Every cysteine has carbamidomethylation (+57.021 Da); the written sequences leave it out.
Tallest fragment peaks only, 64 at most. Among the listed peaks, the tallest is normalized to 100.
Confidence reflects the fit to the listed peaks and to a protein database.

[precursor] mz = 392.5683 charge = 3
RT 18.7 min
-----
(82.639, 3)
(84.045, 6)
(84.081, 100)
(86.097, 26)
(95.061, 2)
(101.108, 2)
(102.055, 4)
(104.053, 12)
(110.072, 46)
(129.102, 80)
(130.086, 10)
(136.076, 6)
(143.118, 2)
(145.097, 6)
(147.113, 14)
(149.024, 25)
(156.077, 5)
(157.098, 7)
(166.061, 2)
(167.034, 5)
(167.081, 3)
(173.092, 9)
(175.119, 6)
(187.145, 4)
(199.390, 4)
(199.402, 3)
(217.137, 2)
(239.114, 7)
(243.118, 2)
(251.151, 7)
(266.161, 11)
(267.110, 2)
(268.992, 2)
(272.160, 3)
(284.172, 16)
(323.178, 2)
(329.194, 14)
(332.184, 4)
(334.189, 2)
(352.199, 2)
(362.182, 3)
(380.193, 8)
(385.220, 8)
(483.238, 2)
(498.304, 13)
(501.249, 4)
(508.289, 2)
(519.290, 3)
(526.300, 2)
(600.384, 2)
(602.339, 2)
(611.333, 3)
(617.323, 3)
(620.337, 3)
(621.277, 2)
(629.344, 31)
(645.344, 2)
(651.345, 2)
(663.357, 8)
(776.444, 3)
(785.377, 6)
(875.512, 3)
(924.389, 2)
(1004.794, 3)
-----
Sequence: KTAVLHELHK
Confidence in the match: 99%
Chemical formula: C53H90N16O14
Calculated monoisotopic mass: 1174.6822 Da
Bond coverage: 6 of 9
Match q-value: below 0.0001
Protein: DUF1926 domain-containing protein (FUT82_15495, A0A0B7GZ55)
Measured neutral mass: 1174.683 Da
Peaks accounted for: 84.045 -> immonium E-H2O, 84.081 -> immonium K-NH3, 86.097 -> immonium L/I, 101.108 -> a1, 102.055 -> immonium E, 110.072 -> immonium H, 129.102 -> y1-H2O, 130.086 -> y1-NH3, 147.113 -> y1, 266.161 -> y2-H2O, 272.160 -> internal TAV, 284.172 -> y2, 323.178 -> y5-H2O 2+, 332.184 -> y5 2+, 362.182 -> internal LHE-H2O, 380.193 -> internal LHE, 508.289 -> y4-H2O, 526.300 -> y4, 645.344 -> y5-H2O, 663.357 -> y5, 776.444 -> y6, 875.512 -> y7

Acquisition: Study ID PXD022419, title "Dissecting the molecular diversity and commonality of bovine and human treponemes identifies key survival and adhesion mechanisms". Cleavage enzyme: trypsin. The experiment used Q Exactive as its mass spectrometer.